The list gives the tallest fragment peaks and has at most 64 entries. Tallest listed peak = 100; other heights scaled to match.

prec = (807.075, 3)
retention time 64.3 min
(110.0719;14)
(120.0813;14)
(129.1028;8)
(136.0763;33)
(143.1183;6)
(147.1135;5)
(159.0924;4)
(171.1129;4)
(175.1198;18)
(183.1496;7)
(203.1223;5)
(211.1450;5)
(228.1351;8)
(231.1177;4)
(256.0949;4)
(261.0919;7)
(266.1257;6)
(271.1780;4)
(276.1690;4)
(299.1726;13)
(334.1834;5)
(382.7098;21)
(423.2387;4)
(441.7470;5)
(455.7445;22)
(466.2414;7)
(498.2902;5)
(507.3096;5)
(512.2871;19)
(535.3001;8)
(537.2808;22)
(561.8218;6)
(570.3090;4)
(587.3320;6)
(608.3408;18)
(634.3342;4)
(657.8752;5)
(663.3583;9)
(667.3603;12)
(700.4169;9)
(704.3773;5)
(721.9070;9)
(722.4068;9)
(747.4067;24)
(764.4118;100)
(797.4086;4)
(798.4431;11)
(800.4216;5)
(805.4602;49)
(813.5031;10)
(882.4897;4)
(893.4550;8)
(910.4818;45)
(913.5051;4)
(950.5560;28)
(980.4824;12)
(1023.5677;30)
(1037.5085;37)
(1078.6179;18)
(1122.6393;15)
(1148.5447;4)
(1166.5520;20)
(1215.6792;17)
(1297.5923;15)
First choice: LSHQAPIYIVMEGSEPPFFTR
P(correct): 99%
Modified residues: none
Monoisotopic mass: 2418.2042 Da
Bonds covered: 16 of 20
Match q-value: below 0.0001
Residues whose order the peaks leave open: L1-Q4, I7-Y8
Peak annotations: immonium H at 110.0719 | immonium F at 120.0813 | immonium Y at 136.0763 | y1 at 175.1198 | internal-PI-CO at 183.1496 | internal-VM-CO at 203.1223 | internal-PI at 211.1450 | internal-VM at 231.1177 | internal-ME at 261.0919 | internal-HQ at 266.1257 | y2 at 276.1690 | y5++ at 334.1834 | y6++ at 382.7098 | y3 at 423.2387 | b8++ at 455.7445 | b4 at 466.2414 | b9++ at 512.2871 | b5 at 537.2808 | b10++ at 561.8218 | y4 at 570.3090 | b6 at 634.3342 | y5 at 667.3603 | y6 at 764.4118 | a8 at 882.4897 | y7 at 893.4550 | b8 at 910.4818 | y8 at 980.4824 | b9 at 1023.5677 | y9 at 1037.5085 | b10 at 1122.6393 | y10-H2O at 1148.5447 | y10 at 1166.5520 | y11 at 1297.5923

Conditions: The protease used was trypsin. Fragmentation mode: HCD.